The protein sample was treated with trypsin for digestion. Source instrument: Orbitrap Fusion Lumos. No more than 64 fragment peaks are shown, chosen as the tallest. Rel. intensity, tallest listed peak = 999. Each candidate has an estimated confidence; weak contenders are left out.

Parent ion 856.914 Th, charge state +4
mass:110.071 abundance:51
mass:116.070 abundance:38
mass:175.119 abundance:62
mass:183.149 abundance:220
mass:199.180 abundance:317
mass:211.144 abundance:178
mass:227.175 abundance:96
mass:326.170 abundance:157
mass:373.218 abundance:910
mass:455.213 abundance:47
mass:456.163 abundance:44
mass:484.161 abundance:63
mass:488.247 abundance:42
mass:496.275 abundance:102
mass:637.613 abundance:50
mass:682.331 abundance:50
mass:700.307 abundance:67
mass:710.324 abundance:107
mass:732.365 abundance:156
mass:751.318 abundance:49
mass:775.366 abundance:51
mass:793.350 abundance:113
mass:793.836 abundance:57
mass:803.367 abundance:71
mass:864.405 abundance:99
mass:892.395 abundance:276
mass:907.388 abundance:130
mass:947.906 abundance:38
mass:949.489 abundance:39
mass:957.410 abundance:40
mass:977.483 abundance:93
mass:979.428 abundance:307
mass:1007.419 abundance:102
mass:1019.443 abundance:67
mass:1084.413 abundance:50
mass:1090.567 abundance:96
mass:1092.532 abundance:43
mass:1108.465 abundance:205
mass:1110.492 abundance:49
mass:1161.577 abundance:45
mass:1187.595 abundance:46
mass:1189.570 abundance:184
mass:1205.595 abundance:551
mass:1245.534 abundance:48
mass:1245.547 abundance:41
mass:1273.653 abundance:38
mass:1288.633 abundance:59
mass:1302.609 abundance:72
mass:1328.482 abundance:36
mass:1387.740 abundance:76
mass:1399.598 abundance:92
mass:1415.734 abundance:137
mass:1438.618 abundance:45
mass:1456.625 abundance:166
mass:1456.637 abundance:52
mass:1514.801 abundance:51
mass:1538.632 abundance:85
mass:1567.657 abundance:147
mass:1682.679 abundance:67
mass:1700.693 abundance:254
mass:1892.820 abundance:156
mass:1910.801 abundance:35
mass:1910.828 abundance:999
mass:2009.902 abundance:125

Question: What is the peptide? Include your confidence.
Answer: LIADC[Carbamidomethyl]HPGLLDPLVPLDEGPGHTDC[Carbamidomethyl]PFDPTR
Posterior probability: 99%

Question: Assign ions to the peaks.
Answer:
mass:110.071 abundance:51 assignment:immonium H
mass:116.070 abundance:38 assignment:unknown
mass:175.119 abundance:62 assignment:y1
mass:183.149 abundance:220 assignment:int(PL-CO)
mass:199.180 abundance:317 assignment:a2
mass:211.144 abundance:178 assignment:int(PL)
mass:227.175 abundance:96 assignment:b2
mass:326.170 abundance:157 assignment:int(LDP)
mass:373.218 abundance:910 assignment:y3
mass:455.213 abundance:47 assignment:int(PLDE)
mass:456.163 abundance:44 assignment:unknown
mass:484.161 abundance:63 assignment:int(ADC[Carbamidomethyl]H)
mass:488.247 abundance:42 assignment:y4
mass:496.275 abundance:102 assignment:int(PGLLD)
mass:637.613 abundance:50 assignment:y17^3
mass:682.331 abundance:50 assignment:a6
mass:700.307 abundance:67 assignment:y12^2
mass:710.324 abundance:107 assignment:b6
mass:732.365 abundance:156 assignment:y6
mass:751.318 abundance:49 assignment:unknown
mass:775.366 abundance:51 assignment:unknown
mass:793.350 abundance:113 assignment:unknown
mass:793.836 abundance:57 assignment:unknown
mass:803.367 abundance:71 assignment:unknown
mass:864.405 abundance:99 assignment:b8
mass:892.395 abundance:276 assignment:y7
mass:907.388 abundance:130 assignment:y16^2
mass:947.906 abundance:38 assignment:unknown
mass:949.489 abundance:39 assignment:a9
mass:957.410 abundance:40 assignment:unknown
mass:977.483 abundance:93 assignment:b9
mass:979.428 abundance:307 assignment:unknown
mass:1007.419 abundance:102 assignment:y8
mass:1019.443 abundance:67 assignment:unknown
mass:1084.413 abundance:50 assignment:unknown
mass:1090.567 abundance:96 assignment:b10
mass:1092.532 abundance:43 assignment:unknown
mass:1108.465 abundance:205 assignment:y9
mass:1110.492 abundance:49 assignment:unknown
mass:1161.577 abundance:45 assignment:unknown
mass:1187.595 abundance:46 assignment:b11-H2O
mass:1189.570 abundance:184 assignment:unknown
mass:1205.595 abundance:551 assignment:b11
mass:1245.534 abundance:48 assignment:y10
mass:1245.547 abundance:41 assignment:unknown
mass:1273.653 abundance:38 assignment:unknown
mass:1288.633 abundance:59 assignment:unknown
mass:1302.609 abundance:72 assignment:unknown
mass:1328.482 abundance:36 assignment:unknown
mass:1387.740 abundance:76 assignment:a13
mass:1399.598 abundance:92 assignment:y12
mass:1415.734 abundance:137 assignment:b13
mass:1438.618 abundance:45 assignment:y13-H2O
mass:1456.625 abundance:166 assignment:y13
mass:1456.637 abundance:52 assignment:unknown
mass:1514.801 abundance:51 assignment:b14
mass:1538.632 abundance:85 assignment:unknown
mass:1567.657 abundance:147 assignment:y14-H2O
mass:1682.679 abundance:67 assignment:y15-H2O
mass:1700.693 abundance:254 assignment:y15
mass:1892.820 abundance:156 assignment:y17-H2O
mass:1910.801 abundance:35 assignment:unknown
mass:1910.828 abundance:999 assignment:y17
mass:2009.902 abundance:125 assignment:y18

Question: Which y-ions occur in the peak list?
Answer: y1, y3, y4, y6, y7, y8, y9, y10, y12, y13, y15, y16, y17 and y18.